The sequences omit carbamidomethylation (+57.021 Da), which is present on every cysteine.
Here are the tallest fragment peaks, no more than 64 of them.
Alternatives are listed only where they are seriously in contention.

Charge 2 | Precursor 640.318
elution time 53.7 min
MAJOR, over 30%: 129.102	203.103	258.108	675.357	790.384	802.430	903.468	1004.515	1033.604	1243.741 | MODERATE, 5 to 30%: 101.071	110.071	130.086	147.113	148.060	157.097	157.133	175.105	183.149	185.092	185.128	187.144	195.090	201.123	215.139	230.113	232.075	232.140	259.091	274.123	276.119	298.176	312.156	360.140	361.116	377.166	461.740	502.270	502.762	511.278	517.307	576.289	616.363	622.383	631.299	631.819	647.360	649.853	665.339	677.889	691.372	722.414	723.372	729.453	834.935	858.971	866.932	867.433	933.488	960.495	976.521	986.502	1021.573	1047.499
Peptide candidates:
  RANYAVDLTQE (prob. 99%)
Elemental formula: C54H86N16O20
Share of listed intensity explained: 32%
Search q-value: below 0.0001
Order not shown by the fragments: R1-A5
Assignments: {"101.07": "Imm-Q", "148.06": "y(1)", "258.11": "y(2)-H2O", "259.09": "y(2)-NH3", "276.12": "y(2)", "360.14": "y(3)-NH3", "377.17": "y(3)", "502.76": "b(9) 2+", "576.29": "b(5)", "647.36": "a(6)", "675.36": "b(6)", "790.38": "b(7)", "903.47": "b(8)", "976.52": "a(9)", "986.50": "b(9)-H2O", "1004.52": "b(9)"}

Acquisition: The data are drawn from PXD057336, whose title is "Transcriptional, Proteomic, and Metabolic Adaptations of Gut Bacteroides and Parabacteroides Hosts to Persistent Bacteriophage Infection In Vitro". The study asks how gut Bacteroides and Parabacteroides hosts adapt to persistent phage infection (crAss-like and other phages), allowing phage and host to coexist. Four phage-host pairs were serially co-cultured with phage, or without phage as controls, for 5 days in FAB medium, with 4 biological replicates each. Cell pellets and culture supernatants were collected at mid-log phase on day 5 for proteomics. The proteins were cleaved with trypsin. Setup: Orbitrap Exploris 480, HCD.